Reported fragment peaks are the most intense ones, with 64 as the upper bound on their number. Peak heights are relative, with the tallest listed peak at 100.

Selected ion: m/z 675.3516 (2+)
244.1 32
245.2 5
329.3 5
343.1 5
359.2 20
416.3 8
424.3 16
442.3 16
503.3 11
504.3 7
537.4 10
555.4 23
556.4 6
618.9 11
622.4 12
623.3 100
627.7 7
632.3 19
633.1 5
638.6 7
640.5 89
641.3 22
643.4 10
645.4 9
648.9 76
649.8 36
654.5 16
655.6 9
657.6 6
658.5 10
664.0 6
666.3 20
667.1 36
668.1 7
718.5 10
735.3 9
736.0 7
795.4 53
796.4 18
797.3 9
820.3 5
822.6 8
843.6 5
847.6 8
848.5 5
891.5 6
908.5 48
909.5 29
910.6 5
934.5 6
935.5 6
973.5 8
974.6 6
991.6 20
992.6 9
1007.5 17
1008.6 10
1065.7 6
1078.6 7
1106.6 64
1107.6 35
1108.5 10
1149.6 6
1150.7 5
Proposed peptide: ISAAVLYESGDPK (confidence 0.99)
PTMs: none; Elemental formula: C60H96N14O21; Theoretical neutral mass: 1348.6874 Da; Explained intensity: 51%; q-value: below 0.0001; Precursor neutral mass: 1348.689 Da; Residues the ladder does not order: P12-K13
Identified fragments: 244.1 y2 or a3, 343.1 b4, 359.2 y3, 416.3 y4, 424.3 b5-H2O, 442.3 b5, 503.3 y5, 537.4 b6-H2O, 555.4 b6, 556.4 b6 isotope, 618.9 y12++, 632.3 y6, 633.1 y6 isotope, 666.3 precursor-H2O++, 718.5 b7, 795.4 y7, 796.4 y7 isotope, 847.6 b8, 848.5 b8 isotope, 891.5 y8-NH3, 908.5 y8, 909.5 y8 isotope, 934.5 b9, 973.5 b10-H2O, 974.6 b10-H2O isotope, 991.6 b10, 992.6 b10 isotope, 1007.5 y9, 1008.6 y9 isotope, 1106.6 b11, 1107.6 b11 isotope, 1149.6 y11, 1150.7 y11 isotope

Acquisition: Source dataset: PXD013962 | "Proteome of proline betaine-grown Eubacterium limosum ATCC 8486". The sample was prepared from Eubacterium limosum. The study asks which enzymes let the human gut acetogen Eubacterium limosum demethylate proline betaine to N-methyl proline. Cells grown on defined medium with proline betaine were profiled by proteomics, and the proteomes were compared with lactate-grown cells to find the proline betaine:tetrahydrofolate methyltransferase system. Anaerobic cultures harvested at OD600 0.45; cryogrinding, RIPA and urea/thiourea lysis, TCA precipitation, trypsin digestion; 2D LC (high-pH C18, 8 fractions, then low-pH C18) on Orbitrap Fusion with CID/ETD ion-trap MS2. Conditions of this sample: strain: ATCC 8486; material: cells; medium: defined medium with 50 mM proline betaine; treatment: growth substrate proline betaine. Proteins were subjected to digestion with trypsin. Spectra were acquired on Orbitrap Fusion. The fragment scans are low resolution (about ±0.5 m/z).